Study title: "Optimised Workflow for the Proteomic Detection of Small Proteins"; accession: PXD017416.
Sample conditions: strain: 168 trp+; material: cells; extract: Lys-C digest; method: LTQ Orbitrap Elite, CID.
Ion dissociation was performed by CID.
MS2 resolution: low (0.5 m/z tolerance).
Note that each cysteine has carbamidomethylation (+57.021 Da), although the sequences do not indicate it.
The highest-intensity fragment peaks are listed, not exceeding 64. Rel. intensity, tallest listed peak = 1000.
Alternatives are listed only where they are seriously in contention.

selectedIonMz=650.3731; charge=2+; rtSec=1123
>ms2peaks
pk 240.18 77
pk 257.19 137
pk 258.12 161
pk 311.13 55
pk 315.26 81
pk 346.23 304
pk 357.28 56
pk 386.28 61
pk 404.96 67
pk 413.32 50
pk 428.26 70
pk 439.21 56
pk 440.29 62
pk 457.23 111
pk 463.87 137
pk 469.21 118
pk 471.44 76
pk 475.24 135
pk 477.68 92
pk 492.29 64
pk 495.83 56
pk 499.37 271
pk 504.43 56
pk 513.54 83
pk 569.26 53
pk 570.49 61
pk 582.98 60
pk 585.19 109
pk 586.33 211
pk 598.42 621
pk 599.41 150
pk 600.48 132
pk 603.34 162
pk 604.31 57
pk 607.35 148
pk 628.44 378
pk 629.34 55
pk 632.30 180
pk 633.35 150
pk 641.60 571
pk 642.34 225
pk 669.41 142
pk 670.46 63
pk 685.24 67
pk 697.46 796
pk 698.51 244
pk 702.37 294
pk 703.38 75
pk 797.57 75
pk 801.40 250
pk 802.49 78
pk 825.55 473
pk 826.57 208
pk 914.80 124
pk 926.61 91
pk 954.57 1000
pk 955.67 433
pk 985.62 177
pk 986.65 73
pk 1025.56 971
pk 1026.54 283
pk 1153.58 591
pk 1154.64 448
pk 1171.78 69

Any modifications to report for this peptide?
No.

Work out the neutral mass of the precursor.
From (m/z − 1.00728) × 2 we get 1298.732 Da.

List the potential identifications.
TGRAIVVQEAQK (prob. 0.99)

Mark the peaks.
y2-H2O 257.19, y2-NH3 258.12, b3 315.26, y3 346.23, b4 386.28, b8++ 413.32, y4-H2O 457.23, a5 471.44, y4 475.24, b5 499.37, b10++ 513.54, a6 570.49, y5-NH3 586.33, b6 598.42, b6 isotope 599.41, y5 603.34, y5 isotope 604.31, parent-H2O++ 641.60, parent-NH3++ 642.34, b7 697.46, b7 isotope 698.51, y6 702.37, y6 isotope 703.38, a8 797.57, y7 801.40, y7 isotope 802.49, b8 825.55, b8 isotope 826.57, a9 926.61, b9 954.57, b9 isotope 955.67, y9 985.62, y9 isotope 986.65, b10 1025.56, b10 isotope 1026.54, b11 1153.58, b11 isotope 1154.64

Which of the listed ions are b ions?
b3, b4, b5, b6, b7, b8, b9, b10 and b11.

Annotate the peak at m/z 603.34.
Peak at m/z 603.34, assigned y5: the last 5 residues (QEAQK), charge 1+.